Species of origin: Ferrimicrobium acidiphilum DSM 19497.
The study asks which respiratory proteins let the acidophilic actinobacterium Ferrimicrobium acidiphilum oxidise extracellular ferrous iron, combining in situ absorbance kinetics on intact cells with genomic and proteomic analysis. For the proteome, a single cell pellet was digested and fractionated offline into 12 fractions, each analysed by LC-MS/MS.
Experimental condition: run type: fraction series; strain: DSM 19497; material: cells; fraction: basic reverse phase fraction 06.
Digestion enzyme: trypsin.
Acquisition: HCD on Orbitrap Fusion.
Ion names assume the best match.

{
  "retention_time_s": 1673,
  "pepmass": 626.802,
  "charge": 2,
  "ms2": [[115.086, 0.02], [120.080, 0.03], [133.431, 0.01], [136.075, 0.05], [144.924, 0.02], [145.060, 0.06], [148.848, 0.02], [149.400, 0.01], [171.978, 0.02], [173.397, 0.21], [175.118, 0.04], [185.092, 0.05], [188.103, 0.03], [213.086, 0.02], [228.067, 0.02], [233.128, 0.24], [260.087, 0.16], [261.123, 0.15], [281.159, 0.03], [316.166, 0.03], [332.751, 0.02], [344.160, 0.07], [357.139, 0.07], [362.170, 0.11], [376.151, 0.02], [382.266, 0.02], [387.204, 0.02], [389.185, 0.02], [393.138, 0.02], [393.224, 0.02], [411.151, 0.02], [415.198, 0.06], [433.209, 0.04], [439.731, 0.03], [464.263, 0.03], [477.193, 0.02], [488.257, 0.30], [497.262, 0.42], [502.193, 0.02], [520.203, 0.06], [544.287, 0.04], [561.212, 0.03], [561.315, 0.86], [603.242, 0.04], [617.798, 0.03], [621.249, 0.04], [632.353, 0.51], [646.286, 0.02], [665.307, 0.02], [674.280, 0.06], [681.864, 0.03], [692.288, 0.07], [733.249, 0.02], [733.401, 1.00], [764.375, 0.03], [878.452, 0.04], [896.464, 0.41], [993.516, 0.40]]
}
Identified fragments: 175.12 y1 | 393.22 y3 | 464.26 y4 | 561.32 y5 | 632.35 y6 | 733.40 y7 | 896.46 y8 | 993.52 y9 | 497.26 y9++ | 145.06 b2 | 260.09 b3 | 357.14 b4 | 520.20 b5 | 621.25 b6 | 692.29 b7 | 544.29 y5-NH3 | 878.45 y8-H2O | 439.73 y8-H2O++ | 488.26 y9-H2O++ | 502.19 b5-H2O | 603.24 b6-H2O | 674.28 b7-H2O | 617.80 p-H2O++ | 185.09 internal DP-CO | 213.09 internal DP | 233.13 internal PY-CO | 261.12 internal PY | 316.17 internal PAF | 344.16 internal PYT-H2O | 362.17 internal PYT | 376.15 internal DPY | 387.20 internal APAF | 433.21 internal PYTA | 120.08 F immonium | 136.08 Y immonium
Top hit: SGDPYTAPAFAR
Reliability: 99%
Molecular formula: C56H81N15O18; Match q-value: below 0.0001; Protein: 6-aminohexanoate-cyclic-dimer hydrolase (nylA1, A0A0D8FVF4); Location: 232-243; Species: Ferrimicrobium acidiphilum; Stretches of unproven order: S1-G2, F10-A11